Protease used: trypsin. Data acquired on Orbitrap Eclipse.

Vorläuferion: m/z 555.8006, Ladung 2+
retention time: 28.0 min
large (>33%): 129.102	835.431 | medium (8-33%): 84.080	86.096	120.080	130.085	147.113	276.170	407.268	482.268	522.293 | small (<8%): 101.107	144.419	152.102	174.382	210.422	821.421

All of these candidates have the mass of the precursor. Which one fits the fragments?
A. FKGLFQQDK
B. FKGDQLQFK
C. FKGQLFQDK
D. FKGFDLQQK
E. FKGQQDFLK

E: FKGQQDFLK.

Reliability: almost certain, 99%
Peak assignments: [(129.102, "y1-H2O"), (835.431, "y7"), (482.268, "y8(2+)"), (120.080, "imm F"), (147.113, "y1"), (84.080, "imm K-NH3"), (86.096, "imm L/I"), (130.085, "y1-NH3"), (407.268, "y3"), (276.170, "b2"), (522.293, "y4"), (101.107, "imm K")]